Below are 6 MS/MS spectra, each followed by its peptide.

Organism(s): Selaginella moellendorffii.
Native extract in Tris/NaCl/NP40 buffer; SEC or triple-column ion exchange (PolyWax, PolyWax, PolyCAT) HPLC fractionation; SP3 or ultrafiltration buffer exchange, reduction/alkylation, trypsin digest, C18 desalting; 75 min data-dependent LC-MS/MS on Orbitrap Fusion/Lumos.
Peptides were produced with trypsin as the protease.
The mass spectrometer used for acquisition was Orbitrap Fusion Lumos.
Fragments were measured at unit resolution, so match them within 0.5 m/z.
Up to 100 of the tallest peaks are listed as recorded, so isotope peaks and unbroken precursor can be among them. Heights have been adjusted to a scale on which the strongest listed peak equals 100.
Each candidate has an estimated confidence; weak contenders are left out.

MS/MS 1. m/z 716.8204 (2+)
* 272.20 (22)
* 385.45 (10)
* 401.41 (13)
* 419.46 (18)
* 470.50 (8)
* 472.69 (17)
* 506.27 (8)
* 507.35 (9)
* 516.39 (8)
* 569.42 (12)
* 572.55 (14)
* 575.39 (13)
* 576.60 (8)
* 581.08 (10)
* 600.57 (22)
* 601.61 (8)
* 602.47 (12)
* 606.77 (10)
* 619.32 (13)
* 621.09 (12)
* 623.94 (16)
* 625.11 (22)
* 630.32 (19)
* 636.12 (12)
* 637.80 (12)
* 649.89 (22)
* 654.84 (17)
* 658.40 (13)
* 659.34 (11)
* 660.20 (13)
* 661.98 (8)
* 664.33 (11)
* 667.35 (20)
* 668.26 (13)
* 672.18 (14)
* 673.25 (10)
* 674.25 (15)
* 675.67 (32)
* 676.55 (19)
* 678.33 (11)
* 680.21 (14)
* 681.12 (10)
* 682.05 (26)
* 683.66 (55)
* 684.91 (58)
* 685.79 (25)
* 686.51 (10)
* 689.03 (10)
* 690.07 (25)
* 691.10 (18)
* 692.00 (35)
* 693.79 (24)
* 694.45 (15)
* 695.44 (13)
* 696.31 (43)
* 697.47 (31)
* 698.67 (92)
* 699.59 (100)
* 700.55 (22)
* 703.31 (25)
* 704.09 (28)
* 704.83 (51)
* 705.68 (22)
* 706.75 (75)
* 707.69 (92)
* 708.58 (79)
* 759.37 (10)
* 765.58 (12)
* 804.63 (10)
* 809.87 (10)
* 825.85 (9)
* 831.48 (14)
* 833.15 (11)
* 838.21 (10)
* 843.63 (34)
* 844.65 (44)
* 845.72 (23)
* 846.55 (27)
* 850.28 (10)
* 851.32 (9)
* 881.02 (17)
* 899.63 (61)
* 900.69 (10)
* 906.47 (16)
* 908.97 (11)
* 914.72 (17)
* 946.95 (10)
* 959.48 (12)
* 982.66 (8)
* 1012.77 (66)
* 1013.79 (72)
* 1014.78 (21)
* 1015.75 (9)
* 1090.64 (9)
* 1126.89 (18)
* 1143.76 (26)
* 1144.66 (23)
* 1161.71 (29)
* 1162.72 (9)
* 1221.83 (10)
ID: SSDGNENENTLPR (0.98)
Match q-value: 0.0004
What each peak is: y2 or b3-18 (272.20); y3 (385.45); y5 (600.57); y5 isotope (601.61); p-18^2 (707.69); y7 (843.63); y10 (1143.76); b11 (1161.71); b11 isotope (1162.72)

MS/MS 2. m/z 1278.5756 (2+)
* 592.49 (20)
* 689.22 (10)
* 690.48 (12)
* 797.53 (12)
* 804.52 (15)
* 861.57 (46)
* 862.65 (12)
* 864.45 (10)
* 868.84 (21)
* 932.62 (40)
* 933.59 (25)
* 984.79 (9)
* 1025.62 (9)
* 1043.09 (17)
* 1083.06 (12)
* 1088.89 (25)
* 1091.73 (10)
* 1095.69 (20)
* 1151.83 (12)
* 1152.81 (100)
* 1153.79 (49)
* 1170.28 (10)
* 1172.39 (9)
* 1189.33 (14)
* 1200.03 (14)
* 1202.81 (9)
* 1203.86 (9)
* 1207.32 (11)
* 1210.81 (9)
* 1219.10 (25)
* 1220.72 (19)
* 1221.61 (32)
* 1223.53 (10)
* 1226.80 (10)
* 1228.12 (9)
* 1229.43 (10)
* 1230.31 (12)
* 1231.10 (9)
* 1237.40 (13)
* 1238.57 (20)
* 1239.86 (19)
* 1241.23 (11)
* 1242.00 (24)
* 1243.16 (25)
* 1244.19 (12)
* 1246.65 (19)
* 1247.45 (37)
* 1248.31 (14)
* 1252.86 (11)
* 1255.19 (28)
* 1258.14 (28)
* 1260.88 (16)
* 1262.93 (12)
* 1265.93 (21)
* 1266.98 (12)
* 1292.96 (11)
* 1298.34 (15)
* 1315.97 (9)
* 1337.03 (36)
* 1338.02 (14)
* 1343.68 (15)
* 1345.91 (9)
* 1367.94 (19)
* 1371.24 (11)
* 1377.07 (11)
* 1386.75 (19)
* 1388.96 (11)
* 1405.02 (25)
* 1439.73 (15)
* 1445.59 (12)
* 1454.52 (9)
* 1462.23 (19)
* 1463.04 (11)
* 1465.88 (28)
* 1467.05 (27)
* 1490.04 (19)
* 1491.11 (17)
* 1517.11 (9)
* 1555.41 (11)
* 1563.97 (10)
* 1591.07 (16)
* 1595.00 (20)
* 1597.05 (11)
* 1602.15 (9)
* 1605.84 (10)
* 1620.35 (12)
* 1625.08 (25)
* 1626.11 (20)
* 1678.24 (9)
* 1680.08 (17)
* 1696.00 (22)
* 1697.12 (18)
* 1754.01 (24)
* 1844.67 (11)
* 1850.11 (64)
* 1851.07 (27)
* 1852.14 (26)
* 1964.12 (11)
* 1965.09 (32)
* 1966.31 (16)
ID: VDASGYNPTWEAIGYAGPDPNSM[Oxidation]K (0.99)
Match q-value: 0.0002
What each peak is: y5 (592.49); b7-17 or y6-17 (690.48); y7 or b8 (804.52); y8 (861.57); y8 isotope (862.65); y9 (932.62); y9 isotope (933.59); b10 (1091.73); y10 (1095.69); y11 (1152.81); y11 isotope (1153.79); b11-18 (1202.81); b11 (1220.72); y23^2 (1229.43); y12 (1265.93); y12 isotope (1266.98); y13 (1337.03); y13 isotope (1338.02); b13 (1405.02); y14 (1465.88); y14 isotope (1467.05); b15 (1625.08); b15 isotope (1626.11); b16 (1696.00); b16 isotope (1697.12); y17 (1850.11); y17 isotope (1851.07); y18 (1964.12); b19 (1965.09)

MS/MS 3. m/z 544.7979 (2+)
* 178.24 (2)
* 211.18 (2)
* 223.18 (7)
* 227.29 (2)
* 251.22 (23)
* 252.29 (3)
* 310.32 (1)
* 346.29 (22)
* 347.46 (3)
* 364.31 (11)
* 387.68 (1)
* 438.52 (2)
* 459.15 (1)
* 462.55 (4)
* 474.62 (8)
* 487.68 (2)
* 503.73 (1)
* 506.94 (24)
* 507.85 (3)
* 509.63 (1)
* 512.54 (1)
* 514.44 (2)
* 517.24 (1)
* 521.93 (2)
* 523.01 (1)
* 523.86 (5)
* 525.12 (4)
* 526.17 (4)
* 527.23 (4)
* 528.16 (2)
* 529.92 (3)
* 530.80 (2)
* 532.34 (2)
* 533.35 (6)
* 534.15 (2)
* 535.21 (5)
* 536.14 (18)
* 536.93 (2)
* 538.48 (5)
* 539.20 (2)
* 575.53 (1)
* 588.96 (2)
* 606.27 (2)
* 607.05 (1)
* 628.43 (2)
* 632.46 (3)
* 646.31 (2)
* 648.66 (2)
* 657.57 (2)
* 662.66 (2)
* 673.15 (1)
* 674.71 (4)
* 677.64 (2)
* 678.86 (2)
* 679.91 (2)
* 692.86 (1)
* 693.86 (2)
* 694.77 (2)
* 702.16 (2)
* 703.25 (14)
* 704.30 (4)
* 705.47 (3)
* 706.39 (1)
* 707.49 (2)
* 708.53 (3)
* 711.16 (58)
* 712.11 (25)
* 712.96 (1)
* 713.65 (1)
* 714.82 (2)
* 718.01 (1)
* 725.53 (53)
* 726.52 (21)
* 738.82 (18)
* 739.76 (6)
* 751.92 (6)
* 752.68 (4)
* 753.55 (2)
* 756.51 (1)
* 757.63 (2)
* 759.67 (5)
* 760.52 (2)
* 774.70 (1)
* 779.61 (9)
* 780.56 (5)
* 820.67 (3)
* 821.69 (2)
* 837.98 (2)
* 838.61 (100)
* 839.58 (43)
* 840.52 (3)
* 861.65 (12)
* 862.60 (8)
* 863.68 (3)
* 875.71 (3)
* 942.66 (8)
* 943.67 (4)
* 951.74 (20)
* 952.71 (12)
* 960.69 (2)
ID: HLLPNGFYK (0.99)
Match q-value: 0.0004
What each peak is: b2 (251.22); b3-18 (346.29); b3 (364.31); y4 (514.44); p-18^2 (536.14); b6 (632.46); y6-17 (708.53); y6 (725.53); y6 isotope (726.52); b7 (779.61); b7 isotope (780.56); y7 (838.61); y7 isotope (839.58); b8 (942.66); b8 isotope (943.67); y8 (951.74); y8 isotope (952.71)

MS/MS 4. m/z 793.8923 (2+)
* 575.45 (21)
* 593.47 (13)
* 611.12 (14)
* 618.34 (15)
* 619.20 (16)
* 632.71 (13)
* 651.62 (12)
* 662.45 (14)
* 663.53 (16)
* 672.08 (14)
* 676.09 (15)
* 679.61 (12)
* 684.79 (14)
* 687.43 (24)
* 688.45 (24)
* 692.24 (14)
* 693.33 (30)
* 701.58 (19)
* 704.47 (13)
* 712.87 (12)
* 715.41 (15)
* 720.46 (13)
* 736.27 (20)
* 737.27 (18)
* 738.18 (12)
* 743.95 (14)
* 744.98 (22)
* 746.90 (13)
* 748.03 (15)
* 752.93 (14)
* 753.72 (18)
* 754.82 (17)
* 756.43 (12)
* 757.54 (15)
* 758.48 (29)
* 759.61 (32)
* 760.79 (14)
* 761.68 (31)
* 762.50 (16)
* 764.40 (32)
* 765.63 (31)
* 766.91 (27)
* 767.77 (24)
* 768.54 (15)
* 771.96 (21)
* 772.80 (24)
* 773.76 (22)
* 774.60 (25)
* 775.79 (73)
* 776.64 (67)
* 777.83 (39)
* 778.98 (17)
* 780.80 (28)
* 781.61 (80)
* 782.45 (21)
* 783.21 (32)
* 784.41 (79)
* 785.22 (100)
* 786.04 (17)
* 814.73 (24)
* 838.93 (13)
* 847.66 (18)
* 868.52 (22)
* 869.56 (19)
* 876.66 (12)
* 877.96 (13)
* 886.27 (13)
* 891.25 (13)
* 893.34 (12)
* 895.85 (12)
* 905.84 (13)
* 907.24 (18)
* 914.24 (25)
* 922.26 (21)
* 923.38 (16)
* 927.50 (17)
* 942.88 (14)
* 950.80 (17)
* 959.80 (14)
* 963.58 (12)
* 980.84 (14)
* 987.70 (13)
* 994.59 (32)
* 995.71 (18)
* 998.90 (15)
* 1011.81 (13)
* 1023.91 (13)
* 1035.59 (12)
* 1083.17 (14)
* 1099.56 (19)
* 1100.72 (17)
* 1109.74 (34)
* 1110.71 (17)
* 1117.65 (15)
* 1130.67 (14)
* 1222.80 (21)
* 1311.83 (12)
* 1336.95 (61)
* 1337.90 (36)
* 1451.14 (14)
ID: HLNLDFQMLENGR (0.90)
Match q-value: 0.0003
What each peak is: b5-18 (575.45); b5 (593.47); p-18^2 (785.22); y7 (847.66); b7 (868.52); y8 (994.59); y8 isotope (995.71); y9 (1109.74); y9 isotope (1110.71); y10 (1222.80); y11 (1336.95); y11 isotope (1337.90)

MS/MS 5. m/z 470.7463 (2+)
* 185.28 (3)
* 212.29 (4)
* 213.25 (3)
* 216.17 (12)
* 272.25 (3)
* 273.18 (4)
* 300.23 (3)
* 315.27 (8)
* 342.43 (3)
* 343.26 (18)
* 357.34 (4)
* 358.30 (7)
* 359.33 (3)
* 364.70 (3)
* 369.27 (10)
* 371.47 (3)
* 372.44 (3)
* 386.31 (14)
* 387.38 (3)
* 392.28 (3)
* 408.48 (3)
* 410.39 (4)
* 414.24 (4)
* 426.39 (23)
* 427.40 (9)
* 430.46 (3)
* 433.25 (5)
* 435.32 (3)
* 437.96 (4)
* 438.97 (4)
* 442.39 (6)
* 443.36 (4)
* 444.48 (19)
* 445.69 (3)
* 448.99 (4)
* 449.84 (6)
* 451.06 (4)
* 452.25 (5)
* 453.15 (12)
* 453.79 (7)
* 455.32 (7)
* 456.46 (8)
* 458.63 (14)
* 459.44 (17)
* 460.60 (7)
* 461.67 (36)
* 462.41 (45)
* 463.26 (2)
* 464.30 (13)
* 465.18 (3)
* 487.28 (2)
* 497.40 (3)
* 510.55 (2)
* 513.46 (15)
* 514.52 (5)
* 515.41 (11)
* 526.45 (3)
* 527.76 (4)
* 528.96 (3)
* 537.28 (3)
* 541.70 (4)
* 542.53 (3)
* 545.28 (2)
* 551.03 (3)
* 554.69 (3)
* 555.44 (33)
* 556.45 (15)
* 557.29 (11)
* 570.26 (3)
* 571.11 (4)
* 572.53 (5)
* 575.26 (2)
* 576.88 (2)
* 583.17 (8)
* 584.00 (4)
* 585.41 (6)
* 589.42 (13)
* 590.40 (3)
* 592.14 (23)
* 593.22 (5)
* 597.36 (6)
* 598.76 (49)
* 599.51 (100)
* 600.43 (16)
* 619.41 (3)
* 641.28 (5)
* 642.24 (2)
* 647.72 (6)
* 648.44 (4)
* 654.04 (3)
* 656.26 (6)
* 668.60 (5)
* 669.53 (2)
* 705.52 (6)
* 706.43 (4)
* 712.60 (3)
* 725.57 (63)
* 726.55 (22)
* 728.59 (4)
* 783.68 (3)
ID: SQGIEGPPR (0.99)
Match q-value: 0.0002
What each peak is: b2 (216.17); y2 (272.25); b3 (273.18); y3 or b4-17 (369.27); b4 (386.31); b4 isotope (387.38); y4 (426.39); y4 isotope (427.40); p-18^2 (461.67); b5-18 (497.40); b5 (515.41); y5 (555.44); y5 isotope (556.45); y7 (725.57); y7 isotope (726.55)

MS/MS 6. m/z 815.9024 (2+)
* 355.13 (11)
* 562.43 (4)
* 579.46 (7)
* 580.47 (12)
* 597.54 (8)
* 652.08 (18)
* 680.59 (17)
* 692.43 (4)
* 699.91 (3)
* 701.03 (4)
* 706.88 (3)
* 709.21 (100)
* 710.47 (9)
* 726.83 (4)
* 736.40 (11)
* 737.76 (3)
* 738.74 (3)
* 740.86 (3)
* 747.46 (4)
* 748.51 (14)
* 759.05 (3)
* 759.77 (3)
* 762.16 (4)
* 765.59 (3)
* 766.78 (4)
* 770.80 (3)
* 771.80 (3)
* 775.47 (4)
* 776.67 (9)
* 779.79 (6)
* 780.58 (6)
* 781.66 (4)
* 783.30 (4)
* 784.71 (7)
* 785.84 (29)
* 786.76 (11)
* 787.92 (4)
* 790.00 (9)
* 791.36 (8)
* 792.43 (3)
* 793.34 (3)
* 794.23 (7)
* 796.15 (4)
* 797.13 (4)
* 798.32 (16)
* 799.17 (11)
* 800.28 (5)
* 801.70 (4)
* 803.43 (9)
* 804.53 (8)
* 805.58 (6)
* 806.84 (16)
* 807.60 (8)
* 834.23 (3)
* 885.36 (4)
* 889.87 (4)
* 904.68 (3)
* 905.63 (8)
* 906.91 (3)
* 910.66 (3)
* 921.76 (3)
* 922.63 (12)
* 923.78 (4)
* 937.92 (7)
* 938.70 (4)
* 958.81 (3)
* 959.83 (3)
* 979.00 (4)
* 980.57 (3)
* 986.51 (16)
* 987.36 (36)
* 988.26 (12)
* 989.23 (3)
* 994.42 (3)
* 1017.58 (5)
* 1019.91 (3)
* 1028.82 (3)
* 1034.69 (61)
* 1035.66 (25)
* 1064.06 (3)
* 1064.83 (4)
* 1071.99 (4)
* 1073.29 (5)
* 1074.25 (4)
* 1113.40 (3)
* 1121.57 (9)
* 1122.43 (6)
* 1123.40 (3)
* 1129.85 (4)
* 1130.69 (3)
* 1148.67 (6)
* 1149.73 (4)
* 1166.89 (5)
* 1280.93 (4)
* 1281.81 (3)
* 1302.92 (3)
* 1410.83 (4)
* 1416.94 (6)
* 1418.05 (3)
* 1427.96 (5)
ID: TIGGPGNPNNPFNFGK (0.99)
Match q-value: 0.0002
What each peak is: b7-18 (579.46); b7-17 (580.47); b7 (597.54); y12^2 (652.08); y13^2 (680.59); y6-17 (692.43); y14^2 or y6 (709.21); p-18^2 (806.84); b10-17 (905.63); b10 (922.63); b10 isotope (923.78); y9-17 (1017.58); y9 (1034.69); y9 isotope (1035.66); b14-17 (1410.83); y14 (1416.94); y14 isotope (1418.05)